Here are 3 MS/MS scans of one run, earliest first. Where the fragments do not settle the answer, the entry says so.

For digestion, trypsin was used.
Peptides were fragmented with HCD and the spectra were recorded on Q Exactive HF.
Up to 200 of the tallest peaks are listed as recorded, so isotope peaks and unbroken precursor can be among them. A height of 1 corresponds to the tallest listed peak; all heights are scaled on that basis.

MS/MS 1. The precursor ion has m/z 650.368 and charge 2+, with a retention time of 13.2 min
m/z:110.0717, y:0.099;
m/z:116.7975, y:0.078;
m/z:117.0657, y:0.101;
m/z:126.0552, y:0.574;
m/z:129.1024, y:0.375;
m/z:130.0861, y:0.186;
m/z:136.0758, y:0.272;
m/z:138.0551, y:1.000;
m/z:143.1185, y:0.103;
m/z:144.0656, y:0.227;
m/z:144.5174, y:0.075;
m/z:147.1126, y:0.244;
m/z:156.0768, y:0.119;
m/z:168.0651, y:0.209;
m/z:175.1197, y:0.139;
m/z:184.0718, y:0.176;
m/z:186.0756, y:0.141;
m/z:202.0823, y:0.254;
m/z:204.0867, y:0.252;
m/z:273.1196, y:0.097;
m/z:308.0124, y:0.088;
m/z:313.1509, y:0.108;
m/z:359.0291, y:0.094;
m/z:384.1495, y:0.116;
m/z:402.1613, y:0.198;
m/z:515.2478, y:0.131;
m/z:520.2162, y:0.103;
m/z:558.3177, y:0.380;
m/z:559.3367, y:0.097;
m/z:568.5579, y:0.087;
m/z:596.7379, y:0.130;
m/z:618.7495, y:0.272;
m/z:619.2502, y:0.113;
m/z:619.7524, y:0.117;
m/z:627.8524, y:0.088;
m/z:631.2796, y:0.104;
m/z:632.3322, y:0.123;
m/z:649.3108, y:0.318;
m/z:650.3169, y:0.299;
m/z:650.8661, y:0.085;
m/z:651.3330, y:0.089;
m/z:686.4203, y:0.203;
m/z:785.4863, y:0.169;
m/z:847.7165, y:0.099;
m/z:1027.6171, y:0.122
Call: [Carbamidomethyl]-SGAELVKPGASVK (0.70)
Matched peaks: {"117.0657": "a1", "129.1024": "y1-H2O", "130.0861": "y1-NH3", "147.1126": "y1", "184.0718": "b2-H2O", "202.0823": "b2", "273.1196": "b3", "313.1509": "internal-PGAS", "384.1495": "b4-H2O", "402.1613": "b4", "515.2478": "b5", "558.3177": "y6", "686.4203": "y7", "785.4863": "y8", "1027.6171": "y10"}

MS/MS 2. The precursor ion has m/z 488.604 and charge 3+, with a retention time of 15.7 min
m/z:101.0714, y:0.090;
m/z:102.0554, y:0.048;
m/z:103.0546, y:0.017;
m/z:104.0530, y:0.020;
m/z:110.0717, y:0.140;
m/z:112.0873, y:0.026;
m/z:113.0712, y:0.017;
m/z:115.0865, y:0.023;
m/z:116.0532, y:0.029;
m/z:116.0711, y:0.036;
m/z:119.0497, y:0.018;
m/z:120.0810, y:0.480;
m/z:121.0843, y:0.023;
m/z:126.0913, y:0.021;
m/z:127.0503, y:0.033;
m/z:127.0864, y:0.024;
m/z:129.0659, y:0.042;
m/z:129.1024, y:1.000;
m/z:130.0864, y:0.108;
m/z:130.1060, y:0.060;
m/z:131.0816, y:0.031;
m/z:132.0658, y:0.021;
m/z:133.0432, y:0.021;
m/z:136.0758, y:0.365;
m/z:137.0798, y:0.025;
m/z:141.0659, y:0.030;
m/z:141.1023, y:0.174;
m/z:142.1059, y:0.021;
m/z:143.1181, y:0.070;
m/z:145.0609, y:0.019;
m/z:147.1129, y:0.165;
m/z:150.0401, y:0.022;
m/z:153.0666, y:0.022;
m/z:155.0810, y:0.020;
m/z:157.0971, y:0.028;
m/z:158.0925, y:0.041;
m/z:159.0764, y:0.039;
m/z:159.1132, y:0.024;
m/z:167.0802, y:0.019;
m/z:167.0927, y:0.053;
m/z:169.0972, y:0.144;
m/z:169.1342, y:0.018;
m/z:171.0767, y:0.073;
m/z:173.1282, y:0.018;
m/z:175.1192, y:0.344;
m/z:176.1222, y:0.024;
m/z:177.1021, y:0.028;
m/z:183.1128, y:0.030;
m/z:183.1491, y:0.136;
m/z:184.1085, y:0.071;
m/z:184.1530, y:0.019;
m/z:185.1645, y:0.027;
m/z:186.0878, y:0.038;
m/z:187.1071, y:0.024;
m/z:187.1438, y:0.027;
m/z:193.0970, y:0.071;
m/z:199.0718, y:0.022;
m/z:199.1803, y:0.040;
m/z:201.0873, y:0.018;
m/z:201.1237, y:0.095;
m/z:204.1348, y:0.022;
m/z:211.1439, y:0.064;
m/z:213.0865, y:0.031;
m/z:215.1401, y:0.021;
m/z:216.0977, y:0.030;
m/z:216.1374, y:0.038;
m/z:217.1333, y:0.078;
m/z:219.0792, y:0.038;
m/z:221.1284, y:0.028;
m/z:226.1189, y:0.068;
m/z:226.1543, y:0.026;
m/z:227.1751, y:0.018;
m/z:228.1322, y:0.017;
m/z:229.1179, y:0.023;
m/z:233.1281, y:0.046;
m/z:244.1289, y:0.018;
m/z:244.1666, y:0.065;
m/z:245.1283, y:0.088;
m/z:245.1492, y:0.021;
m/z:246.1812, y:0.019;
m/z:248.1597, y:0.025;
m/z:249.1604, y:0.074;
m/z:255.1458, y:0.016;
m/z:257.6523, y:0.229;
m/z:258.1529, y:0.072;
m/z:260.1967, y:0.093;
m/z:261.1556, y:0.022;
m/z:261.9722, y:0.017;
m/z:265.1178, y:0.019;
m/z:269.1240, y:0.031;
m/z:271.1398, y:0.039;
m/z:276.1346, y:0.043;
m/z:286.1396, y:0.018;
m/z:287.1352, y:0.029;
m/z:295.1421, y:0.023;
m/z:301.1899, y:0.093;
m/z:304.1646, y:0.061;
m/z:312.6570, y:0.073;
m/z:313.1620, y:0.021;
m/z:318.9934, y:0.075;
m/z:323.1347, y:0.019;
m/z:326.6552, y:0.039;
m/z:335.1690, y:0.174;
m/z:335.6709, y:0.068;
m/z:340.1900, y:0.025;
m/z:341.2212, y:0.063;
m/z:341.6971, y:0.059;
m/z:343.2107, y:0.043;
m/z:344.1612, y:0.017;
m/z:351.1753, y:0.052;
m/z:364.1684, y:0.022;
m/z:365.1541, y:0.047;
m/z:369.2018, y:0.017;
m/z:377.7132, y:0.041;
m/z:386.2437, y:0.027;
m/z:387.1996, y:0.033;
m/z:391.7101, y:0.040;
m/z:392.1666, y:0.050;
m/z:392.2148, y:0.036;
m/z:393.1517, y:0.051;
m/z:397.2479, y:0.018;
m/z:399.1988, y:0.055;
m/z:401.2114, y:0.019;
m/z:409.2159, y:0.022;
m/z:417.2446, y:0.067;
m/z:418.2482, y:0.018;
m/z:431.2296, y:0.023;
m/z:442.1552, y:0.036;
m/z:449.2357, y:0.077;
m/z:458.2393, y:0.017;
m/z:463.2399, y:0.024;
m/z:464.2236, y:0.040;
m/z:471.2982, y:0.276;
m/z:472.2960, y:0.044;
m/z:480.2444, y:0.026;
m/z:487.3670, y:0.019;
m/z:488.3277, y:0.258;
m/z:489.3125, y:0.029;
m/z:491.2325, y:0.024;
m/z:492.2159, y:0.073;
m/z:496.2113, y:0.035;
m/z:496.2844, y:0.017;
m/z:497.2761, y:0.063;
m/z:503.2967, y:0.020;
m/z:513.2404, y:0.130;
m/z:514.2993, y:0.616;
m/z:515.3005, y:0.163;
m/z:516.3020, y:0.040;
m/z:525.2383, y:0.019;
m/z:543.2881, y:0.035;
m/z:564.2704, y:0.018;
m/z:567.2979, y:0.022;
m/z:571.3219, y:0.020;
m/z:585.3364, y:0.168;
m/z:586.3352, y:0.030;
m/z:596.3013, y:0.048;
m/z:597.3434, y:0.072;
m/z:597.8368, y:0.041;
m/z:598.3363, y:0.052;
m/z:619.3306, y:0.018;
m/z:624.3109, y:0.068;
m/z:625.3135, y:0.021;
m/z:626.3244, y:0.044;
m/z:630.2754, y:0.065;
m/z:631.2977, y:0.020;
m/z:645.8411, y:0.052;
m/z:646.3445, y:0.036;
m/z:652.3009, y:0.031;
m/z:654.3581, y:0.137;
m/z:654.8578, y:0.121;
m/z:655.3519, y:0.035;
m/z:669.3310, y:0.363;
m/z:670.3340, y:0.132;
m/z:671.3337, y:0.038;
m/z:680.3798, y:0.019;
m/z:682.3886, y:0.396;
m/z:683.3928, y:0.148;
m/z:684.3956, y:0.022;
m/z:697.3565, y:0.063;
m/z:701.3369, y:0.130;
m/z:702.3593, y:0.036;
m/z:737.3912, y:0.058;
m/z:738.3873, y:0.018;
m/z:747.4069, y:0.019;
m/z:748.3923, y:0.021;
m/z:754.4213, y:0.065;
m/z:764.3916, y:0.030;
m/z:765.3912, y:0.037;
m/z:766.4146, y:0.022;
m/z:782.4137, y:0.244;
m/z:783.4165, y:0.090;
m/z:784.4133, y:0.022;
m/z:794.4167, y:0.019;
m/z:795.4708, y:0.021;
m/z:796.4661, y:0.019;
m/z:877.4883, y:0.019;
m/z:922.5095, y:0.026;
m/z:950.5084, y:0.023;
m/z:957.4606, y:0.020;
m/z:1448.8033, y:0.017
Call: unassigned

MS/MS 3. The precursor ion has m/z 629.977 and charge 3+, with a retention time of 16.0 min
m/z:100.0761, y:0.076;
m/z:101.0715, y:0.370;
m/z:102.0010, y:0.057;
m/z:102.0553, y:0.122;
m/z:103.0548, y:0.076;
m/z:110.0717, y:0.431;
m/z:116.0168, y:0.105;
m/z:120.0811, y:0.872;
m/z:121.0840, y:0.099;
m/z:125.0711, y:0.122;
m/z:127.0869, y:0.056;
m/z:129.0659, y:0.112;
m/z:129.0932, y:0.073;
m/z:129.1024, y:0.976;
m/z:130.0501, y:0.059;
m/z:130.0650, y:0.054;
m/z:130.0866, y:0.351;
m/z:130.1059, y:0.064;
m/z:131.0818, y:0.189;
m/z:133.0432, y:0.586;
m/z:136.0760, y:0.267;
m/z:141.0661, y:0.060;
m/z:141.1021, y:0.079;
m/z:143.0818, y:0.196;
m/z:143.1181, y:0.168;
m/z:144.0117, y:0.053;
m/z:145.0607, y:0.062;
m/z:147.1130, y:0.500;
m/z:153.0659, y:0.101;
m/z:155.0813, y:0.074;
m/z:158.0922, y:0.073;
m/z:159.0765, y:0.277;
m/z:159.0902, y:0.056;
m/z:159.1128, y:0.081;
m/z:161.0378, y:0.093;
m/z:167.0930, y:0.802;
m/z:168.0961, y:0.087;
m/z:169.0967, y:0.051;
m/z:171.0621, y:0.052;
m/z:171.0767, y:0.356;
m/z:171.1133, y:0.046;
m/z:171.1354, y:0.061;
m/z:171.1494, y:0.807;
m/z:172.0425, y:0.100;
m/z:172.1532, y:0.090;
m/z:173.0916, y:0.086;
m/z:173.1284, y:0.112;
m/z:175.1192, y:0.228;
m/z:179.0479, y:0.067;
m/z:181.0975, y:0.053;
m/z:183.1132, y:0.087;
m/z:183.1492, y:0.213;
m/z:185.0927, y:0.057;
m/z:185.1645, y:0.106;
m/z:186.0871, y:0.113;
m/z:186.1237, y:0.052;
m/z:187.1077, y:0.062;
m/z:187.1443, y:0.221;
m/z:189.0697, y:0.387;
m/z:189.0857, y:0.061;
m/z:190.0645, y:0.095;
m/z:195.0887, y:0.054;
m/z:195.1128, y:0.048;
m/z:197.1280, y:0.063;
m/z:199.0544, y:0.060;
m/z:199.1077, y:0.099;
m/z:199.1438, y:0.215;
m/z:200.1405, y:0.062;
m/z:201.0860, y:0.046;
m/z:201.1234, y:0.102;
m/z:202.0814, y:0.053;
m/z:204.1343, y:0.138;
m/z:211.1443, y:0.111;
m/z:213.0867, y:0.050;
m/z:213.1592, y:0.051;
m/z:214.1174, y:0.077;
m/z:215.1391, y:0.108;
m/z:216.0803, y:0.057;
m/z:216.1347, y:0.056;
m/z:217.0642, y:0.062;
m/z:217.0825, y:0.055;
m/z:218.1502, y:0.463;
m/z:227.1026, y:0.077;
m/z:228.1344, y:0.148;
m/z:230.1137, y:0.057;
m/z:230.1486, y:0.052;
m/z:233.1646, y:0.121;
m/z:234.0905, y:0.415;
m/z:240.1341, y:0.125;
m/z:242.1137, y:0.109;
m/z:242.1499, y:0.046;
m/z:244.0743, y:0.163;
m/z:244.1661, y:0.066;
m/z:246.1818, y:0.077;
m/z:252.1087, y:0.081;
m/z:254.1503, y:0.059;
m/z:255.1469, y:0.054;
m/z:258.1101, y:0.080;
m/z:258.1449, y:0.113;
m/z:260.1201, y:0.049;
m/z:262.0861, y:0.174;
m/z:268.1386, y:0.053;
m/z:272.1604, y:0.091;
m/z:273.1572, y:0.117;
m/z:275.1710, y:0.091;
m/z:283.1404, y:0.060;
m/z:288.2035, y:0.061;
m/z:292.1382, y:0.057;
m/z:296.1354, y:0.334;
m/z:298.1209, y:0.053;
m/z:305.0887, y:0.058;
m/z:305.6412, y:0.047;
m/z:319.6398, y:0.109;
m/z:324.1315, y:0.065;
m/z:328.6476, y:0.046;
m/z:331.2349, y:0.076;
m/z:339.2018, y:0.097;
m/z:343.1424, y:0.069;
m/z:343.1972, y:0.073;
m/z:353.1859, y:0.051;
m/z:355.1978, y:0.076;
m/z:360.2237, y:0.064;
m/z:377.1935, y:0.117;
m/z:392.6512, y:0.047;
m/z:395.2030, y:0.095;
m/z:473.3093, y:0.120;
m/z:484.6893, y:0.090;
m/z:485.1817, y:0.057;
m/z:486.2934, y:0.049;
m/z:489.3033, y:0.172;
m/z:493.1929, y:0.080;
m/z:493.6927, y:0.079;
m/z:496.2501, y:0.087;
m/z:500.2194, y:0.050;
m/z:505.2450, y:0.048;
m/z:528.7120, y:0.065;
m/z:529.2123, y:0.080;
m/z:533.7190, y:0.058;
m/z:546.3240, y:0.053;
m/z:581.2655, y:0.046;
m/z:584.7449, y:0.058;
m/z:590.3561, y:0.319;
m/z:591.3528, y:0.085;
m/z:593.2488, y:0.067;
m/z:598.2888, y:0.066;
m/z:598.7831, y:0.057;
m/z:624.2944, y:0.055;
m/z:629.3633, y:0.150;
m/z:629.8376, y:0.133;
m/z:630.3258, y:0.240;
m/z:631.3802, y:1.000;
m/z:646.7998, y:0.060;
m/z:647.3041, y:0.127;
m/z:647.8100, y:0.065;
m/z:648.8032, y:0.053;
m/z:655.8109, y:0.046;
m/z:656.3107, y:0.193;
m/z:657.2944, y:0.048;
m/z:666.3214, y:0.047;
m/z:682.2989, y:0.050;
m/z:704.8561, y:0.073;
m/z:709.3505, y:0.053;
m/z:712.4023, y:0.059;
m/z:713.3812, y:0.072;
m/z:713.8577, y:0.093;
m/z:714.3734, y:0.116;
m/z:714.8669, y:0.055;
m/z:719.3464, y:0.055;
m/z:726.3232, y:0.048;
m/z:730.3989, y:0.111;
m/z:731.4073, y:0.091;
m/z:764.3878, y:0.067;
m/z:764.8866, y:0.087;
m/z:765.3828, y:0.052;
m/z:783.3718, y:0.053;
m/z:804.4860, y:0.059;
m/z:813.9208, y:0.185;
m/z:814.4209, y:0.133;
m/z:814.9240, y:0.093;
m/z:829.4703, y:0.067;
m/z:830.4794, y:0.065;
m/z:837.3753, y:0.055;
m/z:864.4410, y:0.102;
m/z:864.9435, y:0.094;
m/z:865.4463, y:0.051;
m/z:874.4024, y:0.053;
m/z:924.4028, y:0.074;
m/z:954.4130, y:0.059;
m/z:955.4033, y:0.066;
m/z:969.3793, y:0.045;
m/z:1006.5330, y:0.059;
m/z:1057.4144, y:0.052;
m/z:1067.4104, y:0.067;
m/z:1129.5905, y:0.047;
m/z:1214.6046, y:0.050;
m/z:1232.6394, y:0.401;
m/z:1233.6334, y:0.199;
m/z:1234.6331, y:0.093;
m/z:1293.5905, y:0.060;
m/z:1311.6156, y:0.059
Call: C[Carbamidomethyl]TVTH[Carbamidomethyl]PESDTLTGTIAK (0.80)
Matched peaks: {"102.0553": "imm(E)", "110.0717": "imm(H)", "129.1024": "y1-H2O", "130.0866": "y1-NH3", "133.0432": "a1", "147.1130": "y1", "200.1405": "y2-H2O", "201.1234": "y2-NH3", "218.1502": "y2", "234.0905": "a2", "244.0743": "b2-H2O", "254.1503": "internal-LTG-H2O", "262.0861": "b2", "272.1604": "internal-LTG", "319.6398": "b5-H2O 2+", "328.6476": "b5 2+", "331.2349": "y3", "343.1424": "b3-H2O", "343.1972": "internal-GTIA", "377.1935": "internal-VTH[Carbamidomethyl]-H2O", "395.2030": "internal-VTH[Carbamidomethyl]", "489.3033": "y5", "496.2501": "internal-TVTH[Carbamidomethyl]", "533.7190": "b9-H2O 2+", "590.3561": "y6", "593.2488": "b10 2+", "624.2944": "parent-NH3 3+", "704.8561": "y13-H2O 2+", "713.8577": "y13 2+", "764.3878": "y14 2+", "764.8866": "y14 2+ iso1", "765.3828": "y14 2+ iso2", "804.4860": "y8", "813.9208": "y15 2+", "814.4209": "y15 2+ iso1", "814.9240": "y15 2+ iso2", "864.4410": "y16 2+", "864.9435": "y16 2+ iso1", "865.4463": "y16 2+ iso2", "1232.6394": "y12", "1233.6334": "y12 iso1", "1234.6331": "y12 iso2"}